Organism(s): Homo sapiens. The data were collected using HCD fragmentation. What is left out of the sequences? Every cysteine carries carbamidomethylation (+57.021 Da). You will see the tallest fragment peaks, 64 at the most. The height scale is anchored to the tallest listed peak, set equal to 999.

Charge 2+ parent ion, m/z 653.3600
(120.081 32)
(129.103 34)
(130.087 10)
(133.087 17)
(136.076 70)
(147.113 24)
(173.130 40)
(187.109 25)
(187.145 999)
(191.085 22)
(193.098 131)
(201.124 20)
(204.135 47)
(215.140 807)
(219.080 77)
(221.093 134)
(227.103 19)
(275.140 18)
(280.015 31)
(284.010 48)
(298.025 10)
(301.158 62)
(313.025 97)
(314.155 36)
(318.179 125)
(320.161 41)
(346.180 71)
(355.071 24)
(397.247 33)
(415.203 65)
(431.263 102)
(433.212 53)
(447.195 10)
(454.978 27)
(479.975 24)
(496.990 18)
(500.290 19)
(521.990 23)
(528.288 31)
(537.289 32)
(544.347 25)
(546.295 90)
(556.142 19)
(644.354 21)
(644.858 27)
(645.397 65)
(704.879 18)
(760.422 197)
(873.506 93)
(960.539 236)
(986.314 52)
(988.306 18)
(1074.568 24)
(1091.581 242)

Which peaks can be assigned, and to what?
{"y1+ +K": 147.11, "y2+ +G": 204.14, "y3+ +N": 318.18, "y4+ +I": 431.26, "y5+ +I": 544.35, "y6+ +T": 645.40, "y7+ +D": 760.42, "y8+ +I": 873.51, "y9+ +S": 960.54, "y10+ +M": 1091.58, "b2+ +TL": 215.14, "b3+ +M": 346.18, "b4+ +S": 433.21, "b5+ +I": 546.30, "y1-H2O+": 129.10, "y1-NH3+": 130.09, "y2-NH3+": 187.11, "y10-H2O++": 537.29, "b4-H2O+": 415.20, "b5-H2O+": 528.29, "a2+": 187.15, "p-H2O++": 644.35, "internal SI-CO": 173.13, "internal MS-CO": 191.09, "internal SI": 201.12, "internal MS": 219.08, "internal MSID": 447.20, "p-H2O++ M+1": 644.86}

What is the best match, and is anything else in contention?
TLMSIDTIINGK
Reliability: 0.99

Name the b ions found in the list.
b2, b3, b4 and b5.

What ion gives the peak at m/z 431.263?
m/z 431.263: y4+, the last 4 residues (INGK), charge 1+.

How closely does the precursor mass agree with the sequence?
Against the calculated m/z of 653.3578, the error is +3.4 ppm.

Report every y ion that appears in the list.
y1, y2, y3, y4, y5, y6, y7, y8, y9 and y10.